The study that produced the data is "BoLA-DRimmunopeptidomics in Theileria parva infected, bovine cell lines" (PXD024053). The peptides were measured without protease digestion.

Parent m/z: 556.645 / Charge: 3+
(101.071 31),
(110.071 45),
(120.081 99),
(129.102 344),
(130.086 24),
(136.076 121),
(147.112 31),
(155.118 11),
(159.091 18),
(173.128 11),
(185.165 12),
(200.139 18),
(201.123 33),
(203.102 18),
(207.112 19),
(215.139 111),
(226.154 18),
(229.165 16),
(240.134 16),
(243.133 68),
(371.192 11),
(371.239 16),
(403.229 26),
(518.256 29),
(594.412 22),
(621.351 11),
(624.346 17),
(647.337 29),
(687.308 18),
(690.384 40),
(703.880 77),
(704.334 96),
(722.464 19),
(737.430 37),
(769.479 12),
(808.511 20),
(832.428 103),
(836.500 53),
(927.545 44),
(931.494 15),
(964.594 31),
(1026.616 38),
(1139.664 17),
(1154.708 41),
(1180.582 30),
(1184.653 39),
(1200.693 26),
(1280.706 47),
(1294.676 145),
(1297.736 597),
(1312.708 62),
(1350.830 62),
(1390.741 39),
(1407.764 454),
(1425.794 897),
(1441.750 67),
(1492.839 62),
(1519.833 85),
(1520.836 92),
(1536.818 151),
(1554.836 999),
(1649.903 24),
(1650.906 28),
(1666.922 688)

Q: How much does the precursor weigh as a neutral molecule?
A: 1666.913 Da. Working: subtract the proton mass 1.00728 from the m/z, then multiply by 3.

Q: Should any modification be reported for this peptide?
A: Modifications to report: none.

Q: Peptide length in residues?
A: The peptide has 13 residues.

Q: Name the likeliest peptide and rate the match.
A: LEQPRIVKWDRDL (prob. 99%)

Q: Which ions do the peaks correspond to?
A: 403.23 = y(3) | 518.26 = y(4) | 704.33 = y(5) | 832.43 = y(6) | 931.49 = y(7) | 1200.69 = y(9) | 1297.74 = y(10) | 1425.79 = y(11) | 1554.84 = y(12) | 243.13 = b(2) | 371.19 = b(3) | 624.35 = b(5) | 737.43 = b(6) | 836.50 = b(7) | 964.59 = b(8) | 1536.82 = b(12) | 687.31 = y(5)-NH3 | 1280.71 = y(10)-NH3 | 215.14 = a(2) | 594.41 = int PRIVK | 101.07 = immonium Q | 159.09 = immonium W

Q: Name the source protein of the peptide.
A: Beta-2-microglobulin (B2M, P01888), residues 106 to 118; the same sequence is also encoded elsewhere (other genes: 1).

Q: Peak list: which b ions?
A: b2, b3, b5, b6, b7, b8 and b12.

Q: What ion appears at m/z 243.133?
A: The ion at m/z 243.133 is b(2), corresponding to the first 2 residues (LE), charge 1+.

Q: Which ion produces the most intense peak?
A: Peak m/z 1554.836 -> y(12): the last 12 residues (EQPRIVKWDRDL), charge 1+.